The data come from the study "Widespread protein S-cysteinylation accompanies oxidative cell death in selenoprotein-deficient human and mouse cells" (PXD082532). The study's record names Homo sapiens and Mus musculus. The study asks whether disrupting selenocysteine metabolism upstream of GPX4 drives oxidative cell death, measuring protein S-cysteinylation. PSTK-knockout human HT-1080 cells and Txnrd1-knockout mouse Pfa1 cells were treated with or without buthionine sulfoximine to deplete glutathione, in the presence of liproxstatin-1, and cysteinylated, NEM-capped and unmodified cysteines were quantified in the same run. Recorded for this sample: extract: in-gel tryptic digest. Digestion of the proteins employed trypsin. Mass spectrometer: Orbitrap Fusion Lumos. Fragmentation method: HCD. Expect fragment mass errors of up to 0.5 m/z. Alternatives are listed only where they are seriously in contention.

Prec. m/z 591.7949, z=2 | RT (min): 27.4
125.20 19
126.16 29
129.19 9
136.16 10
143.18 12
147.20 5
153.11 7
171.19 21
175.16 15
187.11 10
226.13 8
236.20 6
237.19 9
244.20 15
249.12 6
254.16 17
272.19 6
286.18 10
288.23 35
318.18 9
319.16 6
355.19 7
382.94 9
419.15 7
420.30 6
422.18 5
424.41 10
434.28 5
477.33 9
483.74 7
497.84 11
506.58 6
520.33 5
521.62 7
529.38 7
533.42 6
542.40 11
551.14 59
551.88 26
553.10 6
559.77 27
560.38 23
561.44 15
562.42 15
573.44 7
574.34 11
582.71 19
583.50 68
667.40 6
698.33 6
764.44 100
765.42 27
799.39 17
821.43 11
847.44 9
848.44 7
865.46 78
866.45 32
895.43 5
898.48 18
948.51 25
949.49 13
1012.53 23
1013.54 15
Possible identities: {"[Acetyl]-KM[Oxidation]TPSYEIR": "90%"}
Precursor mass error: +0.2 ppm | Matched intensity: 41% | Bonds covered: 6 of 8 | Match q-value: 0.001 | Taxon: Homo sapiens | Measured neutral mass: 1181.575 Da | Order not fixed by the main ion series: S5-E7
Annotated peaks: y1 +R = 175.16; y2 +I = 288.23; y5 +SYE = 667.40; y6 +P = 764.44; y6 2+ = 382.94; y7 +T = 865.46; y8 +M[Oxidation] = 1012.53; b1 +[Acetyl]-K = 171.19; b2 +M[Oxidation] = 318.18; b3 +T = 419.15; b7 = 895.43; y7-H2O = 847.44; a1 = 143.18; precursor-H2O 2+ = 582.71; immonium Y = 136.16; y6 13C = 765.42; y7 13C = 866.45; y8 13C = 1013.54